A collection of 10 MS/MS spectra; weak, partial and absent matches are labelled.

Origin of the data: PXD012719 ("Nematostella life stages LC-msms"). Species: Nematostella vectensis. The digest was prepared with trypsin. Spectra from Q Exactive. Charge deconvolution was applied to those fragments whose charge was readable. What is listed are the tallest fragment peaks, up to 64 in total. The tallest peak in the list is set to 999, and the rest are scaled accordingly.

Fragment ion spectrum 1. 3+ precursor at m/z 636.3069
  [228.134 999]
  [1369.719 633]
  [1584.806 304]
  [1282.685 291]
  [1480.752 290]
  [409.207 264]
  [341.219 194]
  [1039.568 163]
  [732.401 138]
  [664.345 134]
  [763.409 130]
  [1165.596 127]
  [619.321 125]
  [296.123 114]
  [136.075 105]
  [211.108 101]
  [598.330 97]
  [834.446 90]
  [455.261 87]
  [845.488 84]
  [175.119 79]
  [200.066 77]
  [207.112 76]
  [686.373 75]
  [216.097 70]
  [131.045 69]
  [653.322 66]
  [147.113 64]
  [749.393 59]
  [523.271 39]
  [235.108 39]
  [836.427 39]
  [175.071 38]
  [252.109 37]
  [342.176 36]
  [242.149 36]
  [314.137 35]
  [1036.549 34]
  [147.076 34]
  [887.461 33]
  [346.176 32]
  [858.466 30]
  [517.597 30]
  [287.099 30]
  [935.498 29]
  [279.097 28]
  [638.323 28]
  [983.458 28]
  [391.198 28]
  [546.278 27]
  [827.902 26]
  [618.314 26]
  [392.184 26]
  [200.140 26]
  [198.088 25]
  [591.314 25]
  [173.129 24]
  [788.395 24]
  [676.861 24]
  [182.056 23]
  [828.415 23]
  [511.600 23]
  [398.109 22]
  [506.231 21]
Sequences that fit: unassigned
Measured neutral mass: 1905.899 Da

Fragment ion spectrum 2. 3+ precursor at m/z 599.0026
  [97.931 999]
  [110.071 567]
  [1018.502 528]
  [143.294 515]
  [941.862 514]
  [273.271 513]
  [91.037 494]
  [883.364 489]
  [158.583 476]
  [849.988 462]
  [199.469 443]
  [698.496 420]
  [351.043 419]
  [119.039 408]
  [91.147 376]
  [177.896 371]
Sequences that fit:
* SLPRLPIPKLEDTC(+57.02)R (toss-up)
Measured neutral mass: 1793.986 Da
Peak identities:
  [97.931 999] unassigned
  [110.071 567] unassigned
  [1018.502 528] y8
  [143.294 515] unassigned
  [941.862 514] unassigned
  [273.271 513] unassigned
  [91.037 494] unassigned
  [883.364 489] unassigned
  [158.583 476] unassigned
  [849.988 462] unassigned
  [199.469 443] unassigned
  [698.496 420] unassigned
  [351.043 419] unassigned
  [119.039 408] unassigned
  [91.147 376] unassigned
  [177.896 371] unassigned

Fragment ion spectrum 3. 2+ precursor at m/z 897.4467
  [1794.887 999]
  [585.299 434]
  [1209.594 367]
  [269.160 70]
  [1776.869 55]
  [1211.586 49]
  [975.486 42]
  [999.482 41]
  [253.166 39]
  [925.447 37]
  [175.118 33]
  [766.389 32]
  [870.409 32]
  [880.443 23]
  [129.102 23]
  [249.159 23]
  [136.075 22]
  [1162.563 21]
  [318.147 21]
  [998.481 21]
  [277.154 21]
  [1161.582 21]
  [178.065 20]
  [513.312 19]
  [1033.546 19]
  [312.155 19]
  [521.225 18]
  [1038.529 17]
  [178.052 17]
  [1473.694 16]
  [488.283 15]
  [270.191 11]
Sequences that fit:
* LREADPIESQYMVSR (very likely)
Mass error: +0.6 ppm
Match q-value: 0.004
Species: Nematostella vectensis
Measured neutral mass: 1792.879 Da
Peak identities:
  [1794.887 999] unassigned
  [585.299 434] b5
  [1209.594 367] y10
  [269.160 70] unassigned
  [1776.869 55] unassigned
  [1211.586 49] unassigned
  [975.486 42] unassigned
  [999.482 41] unassigned
  [253.166 39] b2-NH3
  [925.447 37] unassigned
  [175.118 33] y1
  [766.389 32] unassigned
  [870.409 32] y7
  [880.443 23] unassigned
  [129.102 23] unassigned
  [249.159 23] unassigned
  [136.075 22] imm. Y
  [1162.563 21] unassigned
  [318.147 21] int MVS
  [998.481 21] unassigned
  [277.154 21] unassigned
  [1161.582 21] unassigned
  [178.065 20] unassigned
  [513.312 19] unassigned
  [1033.546 19] unassigned
  [312.155 19] unassigned
  [521.225 18] unassigned
  [1038.529 17] unassigned
  [178.052 17] unassigned
  [1473.694 16] unassigned
  [488.283 15] unassigned
  [270.191 11] b2

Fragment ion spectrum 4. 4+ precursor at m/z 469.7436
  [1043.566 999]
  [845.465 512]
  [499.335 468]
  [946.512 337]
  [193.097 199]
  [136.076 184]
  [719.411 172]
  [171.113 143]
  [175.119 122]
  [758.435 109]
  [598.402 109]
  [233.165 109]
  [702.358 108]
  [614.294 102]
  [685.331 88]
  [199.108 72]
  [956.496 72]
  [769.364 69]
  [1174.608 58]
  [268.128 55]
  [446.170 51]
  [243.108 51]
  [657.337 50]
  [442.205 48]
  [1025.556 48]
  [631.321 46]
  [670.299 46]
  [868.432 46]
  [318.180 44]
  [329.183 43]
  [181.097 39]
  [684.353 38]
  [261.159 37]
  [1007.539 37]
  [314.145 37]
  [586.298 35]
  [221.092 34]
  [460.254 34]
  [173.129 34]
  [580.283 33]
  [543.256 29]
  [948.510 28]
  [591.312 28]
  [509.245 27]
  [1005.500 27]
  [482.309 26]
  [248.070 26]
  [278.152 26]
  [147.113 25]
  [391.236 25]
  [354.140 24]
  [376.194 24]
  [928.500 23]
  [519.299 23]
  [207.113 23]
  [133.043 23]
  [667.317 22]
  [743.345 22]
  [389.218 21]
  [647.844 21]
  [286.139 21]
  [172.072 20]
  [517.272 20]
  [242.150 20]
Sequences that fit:
* FLGAAGNAMPTSC(+57.02)VPVKR (near certain)
Mass error: -2.2 ppm
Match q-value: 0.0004
Measured neutral mass: 1874.945 Da
Peak identities:
  [1043.566 999] y9
  [845.465 512] y7
  [499.335 468] y4
  [946.512 337] y8
  [193.097 199] unassigned
  [136.076 184] unassigned
  [719.411 172] unassigned
  [171.113 143] int LG
  [175.119 122] y1
  [758.435 109] y6
  [598.402 109] y5
  [233.165 109] a2
  [702.358 108] b8
  [614.294 102] b7-NH3
  [685.331 88] b8-NH3
  [199.108 72] int PT
  [956.496 72] unassigned
  [769.364 69] unassigned
  [1174.608 58] y10
  [268.128 55] int PTS-H2O
  [446.170 51] int PTSC(+57.02)
  [243.108 51] int AGN
  [657.337 50] unassigned
  [442.205 48] unassigned
  [1025.556 48] y9-H2O
  [631.321 46] b7
  [670.299 46] unassigned
  [868.432 46] unassigned
  [318.180 44] b3
  [329.183 43] unassigned
  [181.097 39] int PT-H2O
  [684.353 38] b8-H2O
  [261.159 37] b2
  [1007.539 37] unassigned
  [314.145 37] int AAGN
  [586.298 35] unassigned
  [221.092 34] unassigned
  [460.254 34] b5
  [173.129 34] unassigned
  [580.283 33] unassigned
  [543.256 29] unassigned
  [948.510 28] unassigned
  [591.312 28] unassigned
  [509.245 27] unassigned
  [1005.500 27] unassigned
  [482.309 26] y4-NH3
  [248.070 26] int SC(+57.02)
  [278.152 26] unassigned
  [147.113 25] unassigned
  [391.236 25] unassigned
  [354.140 24] unassigned
  [376.194 24] unassigned
  [928.500 23] y8-H2O
  [519.299 23] unassigned
  [207.113 23] unassigned
  [133.043 23] imm. C(cam)
  [667.317 22] unassigned
  [743.345 22] unassigned
  [389.218 21] b4
  [647.844 21] unassigned
  [286.139 21] int PTS
  [172.072 20] int GN
  [517.272 20] b6
  [242.150 20] int LGA

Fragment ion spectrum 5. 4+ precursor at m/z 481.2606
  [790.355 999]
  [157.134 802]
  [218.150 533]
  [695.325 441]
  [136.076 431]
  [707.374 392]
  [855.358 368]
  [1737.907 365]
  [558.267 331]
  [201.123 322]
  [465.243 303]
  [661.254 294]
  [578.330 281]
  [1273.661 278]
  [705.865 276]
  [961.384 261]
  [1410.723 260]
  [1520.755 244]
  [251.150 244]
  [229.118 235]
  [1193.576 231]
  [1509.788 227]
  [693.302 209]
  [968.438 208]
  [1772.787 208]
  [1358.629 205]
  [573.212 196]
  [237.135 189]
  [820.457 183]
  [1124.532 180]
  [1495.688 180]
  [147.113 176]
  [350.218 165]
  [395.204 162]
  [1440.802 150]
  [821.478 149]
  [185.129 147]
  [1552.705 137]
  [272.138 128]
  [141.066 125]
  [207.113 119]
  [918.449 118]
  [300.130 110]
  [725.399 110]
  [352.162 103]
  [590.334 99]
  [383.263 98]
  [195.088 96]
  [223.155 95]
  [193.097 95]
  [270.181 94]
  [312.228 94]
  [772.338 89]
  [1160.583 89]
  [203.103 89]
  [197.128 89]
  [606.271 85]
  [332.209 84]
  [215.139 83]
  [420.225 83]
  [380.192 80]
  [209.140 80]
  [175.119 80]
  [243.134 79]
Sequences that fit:
* ALDLVHLEIKPSSEGDAK (near certain)
Mass error: -1.2 ppm
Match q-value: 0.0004
Species: Nematostella vectensis
Measured neutral mass: 1921.013 Da
Peak identities:
  [790.355 999] y8
  [157.134 802] a2
  [218.150 533] y2
  [695.325 441] unassigned
  [136.076 431] unassigned
  [707.374 392] unassigned
  [855.358 368] unassigned
  [1737.907 365] y16
  [558.267 331] unassigned
  [201.123 322] y2-NH3
  [465.243 303] int DLVH
  [661.254 294] unassigned
  [578.330 281] unassigned
  [1273.661 278] y12
  [705.865 276] y13++
  [961.384 261] unassigned
  [1410.723 260] y13
  [1520.755 244] unassigned
  [251.150 244] unassigned
  [229.118 235] unassigned
  [1193.576 231] unassigned
  [1509.788 227] y14
  [693.302 209] y7
  [968.438 208] unassigned
  [1772.787 208] unassigned
  [1358.629 205] unassigned
  [573.212 196] int PSSEGD
  [237.135 189] unassigned
  [820.457 183] unassigned
  [1124.532 180] unassigned
  [1495.688 180] unassigned
  [147.113 176] y1
  [350.218 165] int LVH
  [395.204 162] unassigned
  [1440.802 150] unassigned
  [821.478 149] unassigned
  [185.129 147] b2
  [1552.705 137] unassigned
  [272.138 128] unassigned
  [141.066 125] unassigned
  [207.113 119] unassigned
  [918.449 118] y9
  [300.130 110] unassigned
  [725.399 110] unassigned
  [352.162 103] unassigned
  [590.334 99] unassigned
  [383.263 98] unassigned
  [195.088 96] unassigned
  [223.155 95] unassigned
  [193.097 95] unassigned
  [270.181 94] unassigned
  [312.228 94] unassigned
  [772.338 89] y8-H2O
  [1160.583 89] y11
  [203.103 89] unassigned
  [197.128 89] unassigned
  [606.271 85] y6
  [332.209 84] unassigned
  [215.139 83] unassigned
  [420.225 83] unassigned
  [380.192 80] int HLE
  [209.140 80] unassigned
  [175.119 80] unassigned
  [243.134 79] unassigned

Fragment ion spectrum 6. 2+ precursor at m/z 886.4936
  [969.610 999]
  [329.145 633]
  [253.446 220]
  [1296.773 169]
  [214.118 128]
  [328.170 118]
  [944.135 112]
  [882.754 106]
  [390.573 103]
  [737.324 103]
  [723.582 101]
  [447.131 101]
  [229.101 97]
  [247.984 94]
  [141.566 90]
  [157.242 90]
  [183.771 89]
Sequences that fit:
* VNDFPMVPPLALFLAK (very likely)
Mass error: -0.9 ppm
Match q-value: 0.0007
Measured neutral mass: 1770.973 Da
Peak identities:
  [969.610 999] y9
  [329.145 633] b3
  [253.446 220] unassigned
  [1296.773 169] y12
  [214.118 128] b2
  [328.170 118] int PMV
  [944.135 112] unassigned
  [882.754 106] unassigned
  [390.573 103] unassigned
  [737.324 103] unassigned
  [723.582 101] unassigned
  [447.131 101] unassigned
  [229.101 97] int PM
  [247.984 94] unassigned
  [141.566 90] unassigned
  [157.242 90] unassigned
  [183.771 89] unassigned

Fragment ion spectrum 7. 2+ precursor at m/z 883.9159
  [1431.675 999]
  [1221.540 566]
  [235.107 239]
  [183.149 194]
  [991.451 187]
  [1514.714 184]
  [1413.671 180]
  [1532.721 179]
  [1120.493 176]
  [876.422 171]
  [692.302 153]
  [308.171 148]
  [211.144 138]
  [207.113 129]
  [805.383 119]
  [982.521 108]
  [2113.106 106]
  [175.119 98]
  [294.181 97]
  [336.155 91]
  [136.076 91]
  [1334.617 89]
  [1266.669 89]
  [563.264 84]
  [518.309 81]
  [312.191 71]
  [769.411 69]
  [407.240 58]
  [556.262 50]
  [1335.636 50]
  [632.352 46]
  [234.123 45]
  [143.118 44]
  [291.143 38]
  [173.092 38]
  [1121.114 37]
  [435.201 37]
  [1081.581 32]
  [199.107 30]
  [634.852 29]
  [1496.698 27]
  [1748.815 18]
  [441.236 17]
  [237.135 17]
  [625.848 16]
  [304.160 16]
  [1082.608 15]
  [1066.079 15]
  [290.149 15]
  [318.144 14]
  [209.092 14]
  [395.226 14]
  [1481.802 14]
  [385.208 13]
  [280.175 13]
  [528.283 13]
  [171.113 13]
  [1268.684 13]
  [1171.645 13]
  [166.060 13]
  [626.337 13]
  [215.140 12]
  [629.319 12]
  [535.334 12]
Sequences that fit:
* YATPLTEDAIEQMER (near certain)
Mass error: -1.1 ppm
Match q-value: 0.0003
Measured neutral mass: 1765.817 Da
Peak identities:
  [1431.675 999] y12
  [1221.540 566] y10
  [235.107 239] b2
  [183.149 194] int PL-CO
  [991.451 187] y8
  [1514.714 184] y13-H2O
  [1413.671 180] y12-H2O
  [1532.721 179] y13
  [1120.493 176] y9
  [876.422 171] y7
  [692.302 153] y5
  [308.171 148] unassigned
  [211.144 138] int PL
  [207.113 129] a2
  [805.383 119] y6
  [982.521 108] unassigned
  [2113.106 106] unassigned
  [175.119 98] y1
  [294.181 97] int TPL-H2O
  [336.155 91] b3
  [136.076 91] imm. Y
  [1334.617 89] y11
  [1266.669 89] unassigned
  [563.264 84] y4
  [518.309 81] unassigned
  [312.191 71] int TPL
  [769.411 69] unassigned
  [407.240 58] unassigned
  [556.262 50] int PLTED
  [1335.636 50] unassigned
  [632.352 46] unassigned
  [234.123 45] unassigned
  [143.118 44] unassigned
  [291.143 38] unassigned
  [173.092 38] int AT
  [1121.114 37] unassigned
  [435.201 37] y3
  [1081.581 32] unassigned
  [199.107 30] int TP
  [634.852 29] unassigned
  [1496.698 27] unassigned
  [1748.815 18] unassigned
  [441.236 17] int PLTE
  [237.135 17] unassigned
  [625.848 16] unassigned
  [304.160 16] y2
  [1082.608 15] unassigned
  [1066.079 15] unassigned
  [290.149 15] unassigned
  [318.144 14] b3-H2O
  [209.092 14] unassigned
  [395.226 14] unassigned
  [1481.802 14] unassigned
  [385.208 13] unassigned
  [280.175 13] unassigned
  [528.283 13] b5-H2O
  [171.113 13] int TP-CO
  [1268.684 13] unassigned
  [1171.645 13] unassigned
  [166.060 13] unassigned
  [626.337 13] unassigned
  [215.140 12] int LT
  [629.319 12] unassigned
  [535.334 12] unassigned

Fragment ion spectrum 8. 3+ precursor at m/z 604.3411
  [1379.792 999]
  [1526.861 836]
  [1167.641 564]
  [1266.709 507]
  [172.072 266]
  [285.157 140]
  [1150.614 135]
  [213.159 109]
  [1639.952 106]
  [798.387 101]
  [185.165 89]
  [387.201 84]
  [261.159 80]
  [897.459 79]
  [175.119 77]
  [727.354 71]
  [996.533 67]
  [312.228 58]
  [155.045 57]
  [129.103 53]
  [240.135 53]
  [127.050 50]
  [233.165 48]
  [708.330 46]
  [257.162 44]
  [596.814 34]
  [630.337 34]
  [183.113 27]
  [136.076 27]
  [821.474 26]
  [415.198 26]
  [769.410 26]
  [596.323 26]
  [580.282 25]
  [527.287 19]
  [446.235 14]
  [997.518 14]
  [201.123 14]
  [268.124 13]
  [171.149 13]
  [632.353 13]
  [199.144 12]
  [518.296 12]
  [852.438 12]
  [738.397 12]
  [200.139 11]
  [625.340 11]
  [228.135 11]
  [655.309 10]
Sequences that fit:
* GNLFLVPNGIRPVMQR (very likely)
Mass error: -1.2 ppm
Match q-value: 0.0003
Species: Nematostella vectensis
Measured neutral mass: 1810.001 Da
Peak identities:
  [1379.792 999] y12
  [1526.861 836] y13
  [1167.641 564] y10
  [1266.709 507] y11
  [172.072 266] b2
  [285.157 140] b3
  [1150.614 135] y10-NH3
  [213.159 109] int LV
  [1639.952 106] y14
  [798.387 101] unassigned
  [185.165 89] int LV-CO
  [387.201 84] unassigned
  [261.159 80] int LF
  [897.459 79] unassigned
  [175.119 77] y1
  [727.354 71] unassigned
  [996.533 67] unassigned
  [312.228 58] unassigned
  [155.045 57] b2-NH3
  [129.103 53] unassigned
  [240.135 53] unassigned
  [127.050 50] unassigned
  [233.165 48] int LF-CO
  [708.330 46] unassigned
  [257.162 44] a3
  [596.814 34] unassigned
  [630.337 34] y5
  [183.113 27] unassigned
  [136.076 27] unassigned
  [821.474 26] unassigned
  [415.198 26] b4-NH3
  [769.410 26] y6-NH3
  [596.323 26] unassigned
  [580.282 25] unassigned
  [527.287 19] y9-NH3++
  [446.235 14] unassigned
  [997.518 14] unassigned
  [201.123 14] unassigned
  [268.124 13] unassigned
  [171.149 13] unassigned
  [632.353 13] unassigned
  [199.144 12] unassigned
  [518.296 12] unassigned
  [852.438 12] unassigned
  [738.397 12] unassigned
  [200.139 11] int NL-CO
  [625.340 11] y11-NH3++
  [228.135 11] int NL
  [655.309 10] unassigned

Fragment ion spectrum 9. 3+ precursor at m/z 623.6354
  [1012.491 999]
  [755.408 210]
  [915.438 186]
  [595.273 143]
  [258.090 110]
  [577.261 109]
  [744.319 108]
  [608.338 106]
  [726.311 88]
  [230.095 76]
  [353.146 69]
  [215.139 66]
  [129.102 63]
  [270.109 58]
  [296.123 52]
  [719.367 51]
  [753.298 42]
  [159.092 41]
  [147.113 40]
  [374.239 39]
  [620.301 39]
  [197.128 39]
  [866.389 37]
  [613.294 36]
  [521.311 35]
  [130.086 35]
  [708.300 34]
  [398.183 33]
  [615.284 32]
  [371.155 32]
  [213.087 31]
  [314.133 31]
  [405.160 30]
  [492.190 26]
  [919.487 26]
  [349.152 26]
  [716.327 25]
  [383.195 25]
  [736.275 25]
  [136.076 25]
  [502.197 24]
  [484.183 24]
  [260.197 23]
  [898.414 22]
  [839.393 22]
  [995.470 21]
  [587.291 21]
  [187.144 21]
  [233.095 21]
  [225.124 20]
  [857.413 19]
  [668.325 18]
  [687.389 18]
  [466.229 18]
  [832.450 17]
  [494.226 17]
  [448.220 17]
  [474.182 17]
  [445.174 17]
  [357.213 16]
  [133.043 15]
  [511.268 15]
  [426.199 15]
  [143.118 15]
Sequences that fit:
* EIGPDTMIPC(+57.02)FSFNLK (near certain)
Mass error: -0.3 ppm
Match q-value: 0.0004
Measured neutral mass: 1867.884 Da
Peak identities:
  [1012.491 999] y8
  [755.408 210] y6
  [915.438 186] y7
  [595.273 143] b6-H2O
  [258.090 110] int PC(+57.02)
  [577.261 109] unassigned
  [744.319 108] b7
  [608.338 106] y5
  [726.311 88] b7-H2O
  [230.095 76] int PC(+57.02)-CO
  [353.146 69] unassigned
  [215.139 66] a2
  [129.102 63] y1-H2O
  [270.109 58] int GPD
  [296.123 52] int PDT-H2O
  [719.367 51] unassigned
  [753.298 42] int PC(+57.02)FSFN
  [159.092 41] unassigned
  [147.113 40] y1
  [374.239 39] y3
  [620.301 39] y10-NH3++
  [197.128 39] unassigned
  [866.389 37] unassigned
  [613.294 36] unassigned
  [521.311 35] y4
  [130.086 35] y1-NH3
  [708.300 34] unassigned
  [398.183 33] unassigned
  [615.284 32] unassigned
  [371.155 32] int GPDT
  [213.087 31] int PD
  [314.133 31] int PDT
  [405.160 30] int PC(+57.02)F
  [492.190 26] int PC(+57.02)FS
  [919.487 26] unassigned
  [349.152 26] int SFN
  [716.327 25] a7
  [383.195 25] int IGPD
  [736.275 25] unassigned
  [136.076 25] unassigned
  [502.197 24] unassigned
  [484.183 24] unassigned
  [260.197 23] y2
  [898.414 22] y7-NH3
  [839.393 22] b8-H2O
  [995.470 21] y8-NH3
  [587.291 21] unassigned
  [187.144 21] unassigned
  [233.095 21] int TM
  [225.124 20] b2-H2O
  [857.413 19] b8
  [668.325 18] unassigned
  [687.389 18] unassigned
  [466.229 18] unassigned
  [832.450 17] unassigned
  [494.226 17] b5-H2O
  [448.220 17] unassigned
  [474.182 17] unassigned
  [445.174 17] int PDTM
  [357.213 16] y3-NH3
  [133.043 15] imm. C(cam)
  [511.268 15] unassigned
  [426.199 15] unassigned
  [143.118 15] unassigned

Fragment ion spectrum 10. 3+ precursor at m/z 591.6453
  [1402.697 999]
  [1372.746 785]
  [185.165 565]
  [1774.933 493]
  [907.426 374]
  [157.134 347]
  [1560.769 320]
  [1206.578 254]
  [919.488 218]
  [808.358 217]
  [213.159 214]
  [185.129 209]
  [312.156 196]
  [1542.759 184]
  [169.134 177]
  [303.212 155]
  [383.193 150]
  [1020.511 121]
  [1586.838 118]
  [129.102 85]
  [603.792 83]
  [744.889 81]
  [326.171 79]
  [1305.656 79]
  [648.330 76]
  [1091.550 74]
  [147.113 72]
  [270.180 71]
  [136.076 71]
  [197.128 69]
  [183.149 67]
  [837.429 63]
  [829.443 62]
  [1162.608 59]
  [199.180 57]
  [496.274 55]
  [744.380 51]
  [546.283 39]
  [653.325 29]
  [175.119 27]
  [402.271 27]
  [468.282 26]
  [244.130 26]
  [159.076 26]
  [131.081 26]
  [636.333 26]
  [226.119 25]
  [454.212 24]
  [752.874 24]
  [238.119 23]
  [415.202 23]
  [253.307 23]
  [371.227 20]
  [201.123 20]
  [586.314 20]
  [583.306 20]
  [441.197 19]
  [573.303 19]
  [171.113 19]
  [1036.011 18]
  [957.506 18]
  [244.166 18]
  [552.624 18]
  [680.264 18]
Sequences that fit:
* VLGTPVDAIVC(+57.02)TEDRK (near certain)
Mass error: +0.1 ppm
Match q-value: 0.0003
Measured neutral mass: 1771.914 Da
Peak identities:
  [1402.697 999] y12
  [1372.746 785] unassigned
  [185.165 565] a2
  [1774.933 493] unassigned
  [907.426 374] y7
  [157.134 347] int AI-CO
  [1560.769 320] y14
  [1206.578 254] y10
  [919.488 218] unassigned
  [808.358 217] y6
  [213.159 214] b2
  [185.129 209] int AI
  [312.156 196] int PVD
  [1542.759 184] y14-H2O
  [169.134 177] int PV-CO
  [303.212 155] y2
  [383.193 150] int PVDA
  [1020.511 121] y8
  [1586.838 118] unassigned
  [129.102 85] y1-H2O
  [603.792 83] y10++
  [744.889 81] unassigned
  [326.171 79] unassigned
  [1305.656 79] y11
  [648.330 76] y5
  [1091.550 74] y9
  [147.113 72] y1
  [270.180 71] b3
  [136.076 71] unassigned
  [197.128 69] int PV
  [183.149 67] unassigned
  [837.429 63] y15++
  [829.443 62] unassigned
  [1162.608 59] unassigned
  [199.180 57] unassigned
  [496.274 55] int PVDAI
  [744.380 51] unassigned
  [546.283 39] y9++
  [653.325 29] y11++
  [175.119 27] unassigned
  [402.271 27] unassigned
  [468.282 26] b5
  [244.130 26] unassigned
  [159.076 26] int GT
  [131.081 26] int GT-CO
  [636.333 26] unassigned
  [226.119 25] unassigned
  [454.212 24] unassigned
  [752.874 24] unassigned
  [238.119 23] unassigned
  [415.202 23] unassigned
  [253.307 23] unassigned
  [371.227 20] b4
  [201.123 20] unassigned
  [586.314 20] unassigned
  [583.306 20] unassigned
  [441.197 19] unassigned
  [573.303 19] unassigned
  [171.113 19] int LG
  [1036.011 18] unassigned
  [957.506 18] unassigned
  [244.166 18] unassigned
  [552.624 18] unassigned
  [680.264 18] unassigned